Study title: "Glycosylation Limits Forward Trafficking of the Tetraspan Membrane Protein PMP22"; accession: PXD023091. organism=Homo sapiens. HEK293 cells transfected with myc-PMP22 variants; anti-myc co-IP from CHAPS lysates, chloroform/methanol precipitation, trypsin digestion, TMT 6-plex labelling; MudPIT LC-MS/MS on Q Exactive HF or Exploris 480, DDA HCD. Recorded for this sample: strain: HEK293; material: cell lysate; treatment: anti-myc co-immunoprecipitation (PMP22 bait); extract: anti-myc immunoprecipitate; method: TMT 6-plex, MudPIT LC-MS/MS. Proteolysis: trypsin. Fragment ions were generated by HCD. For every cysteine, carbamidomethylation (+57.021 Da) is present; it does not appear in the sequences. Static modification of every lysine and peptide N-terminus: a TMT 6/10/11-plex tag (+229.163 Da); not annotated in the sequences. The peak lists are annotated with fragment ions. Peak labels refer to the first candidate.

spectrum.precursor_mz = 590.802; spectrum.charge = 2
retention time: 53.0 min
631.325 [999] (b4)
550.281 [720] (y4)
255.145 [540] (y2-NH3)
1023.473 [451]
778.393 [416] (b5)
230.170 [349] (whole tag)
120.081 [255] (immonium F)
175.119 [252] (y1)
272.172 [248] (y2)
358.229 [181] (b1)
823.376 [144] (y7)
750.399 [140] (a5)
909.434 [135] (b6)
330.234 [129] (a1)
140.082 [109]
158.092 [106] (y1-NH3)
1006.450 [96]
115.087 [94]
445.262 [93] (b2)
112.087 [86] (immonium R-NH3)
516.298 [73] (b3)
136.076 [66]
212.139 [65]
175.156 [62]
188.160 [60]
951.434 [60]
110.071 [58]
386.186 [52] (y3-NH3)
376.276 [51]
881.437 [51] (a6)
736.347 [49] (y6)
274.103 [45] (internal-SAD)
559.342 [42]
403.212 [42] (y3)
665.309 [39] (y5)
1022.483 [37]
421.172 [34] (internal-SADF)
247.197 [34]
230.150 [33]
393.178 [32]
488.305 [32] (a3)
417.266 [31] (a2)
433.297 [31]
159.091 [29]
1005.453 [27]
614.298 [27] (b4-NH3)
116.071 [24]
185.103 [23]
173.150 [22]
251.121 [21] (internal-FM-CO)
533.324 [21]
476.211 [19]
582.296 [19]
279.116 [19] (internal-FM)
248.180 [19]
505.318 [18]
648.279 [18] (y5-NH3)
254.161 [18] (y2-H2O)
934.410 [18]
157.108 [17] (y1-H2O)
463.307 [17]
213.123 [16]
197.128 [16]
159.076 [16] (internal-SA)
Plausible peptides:
* QSADFMPR - 0.99
Mods: only the fixed ones
Formula: C48[13C]4H82N13[15N]O15S
Calculated monoisotopic mass: 1179.5909 Da
Intensity explained: 76%
Bond coverage: 7 of 7
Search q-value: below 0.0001
Protein's organism: Homo sapiens